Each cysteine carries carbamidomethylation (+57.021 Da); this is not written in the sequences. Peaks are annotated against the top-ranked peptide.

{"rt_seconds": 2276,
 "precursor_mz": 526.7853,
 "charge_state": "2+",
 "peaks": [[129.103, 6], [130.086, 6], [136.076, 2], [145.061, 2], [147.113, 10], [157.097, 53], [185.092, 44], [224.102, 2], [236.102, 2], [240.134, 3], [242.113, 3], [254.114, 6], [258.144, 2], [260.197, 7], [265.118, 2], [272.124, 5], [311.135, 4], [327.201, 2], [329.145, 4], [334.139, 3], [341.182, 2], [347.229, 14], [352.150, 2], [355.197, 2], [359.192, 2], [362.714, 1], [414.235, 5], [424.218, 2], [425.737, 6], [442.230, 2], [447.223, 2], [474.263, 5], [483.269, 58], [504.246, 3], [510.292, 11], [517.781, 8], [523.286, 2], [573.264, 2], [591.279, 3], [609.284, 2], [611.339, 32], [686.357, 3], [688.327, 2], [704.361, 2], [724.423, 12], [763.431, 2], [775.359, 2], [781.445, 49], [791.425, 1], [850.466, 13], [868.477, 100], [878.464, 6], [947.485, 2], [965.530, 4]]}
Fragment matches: 129.103 -> y1-H2O, 130.086 -> y1-NH3, 136.076 -> imm(Y), 145.061 -> internal-SG, 147.113 -> y1, 157.097 -> a2, 185.092 -> b2, 224.102 -> internal-PSG-H2O, 240.134 -> internal-SGL-H2O, 242.113 -> internal-PSG, 254.114 -> b3-H2O, 258.144 -> internal-SGL, 260.197 -> y2, 265.118 -> internal-TY, 272.124 -> b3, 311.135 -> b4-H2O, 329.145 -> b4, 334.139 -> internal-TYS-H2O, 347.229 -> y3, 352.150 -> internal-TYS, 355.197 -> internal-PSGL, 359.192 -> internal-SGLT, 362.714 -> y6++, 414.235 -> a5, 424.218 -> b5-H2O, 425.737 -> y8-H2O++, 442.230 -> b5, 474.263 -> y9-H2O++, 483.269 -> y9++, 510.292 -> y4, 517.781 -> p-H2O++, 611.339 -> y5, 688.327 -> b7-H2O, 724.423 -> y6, 763.431 -> y7-H2O, 775.359 -> b8-H2O, 781.445 -> y7, 850.466 -> y8-H2O, 868.477 -> y8, 965.530 -> y9
Proposed peptides:
* SPSGLTYSLK (0.99)
Modifications: none
Bonds covered: 9 of 9
Source protein: Uroporphyrinogen-III synthase (Mgu, P10746)
Organism: Homo sapiens
Observed mass: 1051.556 Da
Residues whose order the peaks leave open: none

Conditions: Biological source: Homo sapiens. Fragmented by HCD.